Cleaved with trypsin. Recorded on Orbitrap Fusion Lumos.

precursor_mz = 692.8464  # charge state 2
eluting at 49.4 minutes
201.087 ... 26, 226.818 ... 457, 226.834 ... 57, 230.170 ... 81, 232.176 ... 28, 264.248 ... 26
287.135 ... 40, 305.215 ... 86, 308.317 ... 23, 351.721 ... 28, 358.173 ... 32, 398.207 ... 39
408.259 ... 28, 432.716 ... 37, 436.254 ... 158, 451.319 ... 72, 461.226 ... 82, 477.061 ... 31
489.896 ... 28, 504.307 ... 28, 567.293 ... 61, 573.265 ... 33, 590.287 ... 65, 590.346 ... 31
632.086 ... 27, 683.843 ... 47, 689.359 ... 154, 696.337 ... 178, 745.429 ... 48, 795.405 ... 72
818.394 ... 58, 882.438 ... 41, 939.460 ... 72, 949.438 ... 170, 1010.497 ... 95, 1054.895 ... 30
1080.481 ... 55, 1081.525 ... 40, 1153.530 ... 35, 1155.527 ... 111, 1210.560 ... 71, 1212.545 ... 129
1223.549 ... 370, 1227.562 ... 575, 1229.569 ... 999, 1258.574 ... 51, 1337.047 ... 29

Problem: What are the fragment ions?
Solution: 590.287 (y6); 689.359 (y7); 818.394 (y8); 949.438 (y9); 436.254 (b1); 567.293 (b2); 696.337 (b3); 795.405 (b4); 882.438 (b5); 939.460 (b6); 1010.497 (b7); 1081.525 (b8); 1210.560 (b9); 287.135 (y2-17); 358.173 (y3-17); 573.265 (y6-17); 408.259 (a1); 683.843 (precursor-18(2+)); 305.215 (intact tag)

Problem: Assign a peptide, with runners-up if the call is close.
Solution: (tmtpro)-MMEVSGAAER [99%]

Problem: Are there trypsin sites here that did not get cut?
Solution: None.

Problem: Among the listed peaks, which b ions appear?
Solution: b1, b2, b3, b4, b5, b6, b7, b8 and b9.

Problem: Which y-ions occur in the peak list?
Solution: y6, y7, y8 and y9.